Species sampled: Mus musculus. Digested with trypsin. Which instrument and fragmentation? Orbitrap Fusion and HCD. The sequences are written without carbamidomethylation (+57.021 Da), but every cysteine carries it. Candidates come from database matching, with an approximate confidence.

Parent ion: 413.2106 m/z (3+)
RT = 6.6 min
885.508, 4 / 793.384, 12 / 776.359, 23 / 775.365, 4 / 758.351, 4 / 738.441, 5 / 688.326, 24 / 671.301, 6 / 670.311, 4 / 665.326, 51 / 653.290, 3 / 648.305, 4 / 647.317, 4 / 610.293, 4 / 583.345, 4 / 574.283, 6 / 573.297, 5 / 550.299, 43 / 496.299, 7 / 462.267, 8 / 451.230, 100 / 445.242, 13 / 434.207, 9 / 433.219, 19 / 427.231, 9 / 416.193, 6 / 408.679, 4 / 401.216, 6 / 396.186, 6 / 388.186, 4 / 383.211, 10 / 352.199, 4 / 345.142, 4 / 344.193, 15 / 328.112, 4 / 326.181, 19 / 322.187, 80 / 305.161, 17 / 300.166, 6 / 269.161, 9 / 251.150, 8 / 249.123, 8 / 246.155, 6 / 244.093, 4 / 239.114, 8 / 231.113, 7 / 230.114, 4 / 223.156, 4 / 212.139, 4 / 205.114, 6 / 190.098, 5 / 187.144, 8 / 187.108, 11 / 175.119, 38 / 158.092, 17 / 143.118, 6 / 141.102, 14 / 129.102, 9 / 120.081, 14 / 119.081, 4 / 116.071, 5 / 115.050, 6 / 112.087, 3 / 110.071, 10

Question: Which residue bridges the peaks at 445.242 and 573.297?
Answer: Delta = 128.055; match: glutamine (Q) (residue mass 128.059).

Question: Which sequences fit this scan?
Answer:
- K(gg)TTQDVEFR (near certain, 99%)

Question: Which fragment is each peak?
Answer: 175.119 = y1, 322.187 = y2, 451.230 = y3, 550.299 = y4, 665.326 = y5, 793.384 = y6, 344.193 = b2, 445.242 = b3, 573.297 = b4, 688.326 = b5, 158.092 = y1-NH3, 305.161 = y2-NH3, 433.219 = y3-H2O, 434.207 = y3-NH3, 647.317 = y5-H2O, 648.305 = y5-NH3, 776.359 = y6-NH3, 388.186 = y6-H2O^2, 326.181 = b2-H2O, 427.231 = b3-H2O, 670.311 = b5-H2O, 671.301 = b5-NH3, 230.114 = internal TQ, 244.093 = internal QD, 345.142 = internal TQD, 112.087 = imm. R-NH3, 120.081 = imm. F

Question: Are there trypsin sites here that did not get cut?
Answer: It has none.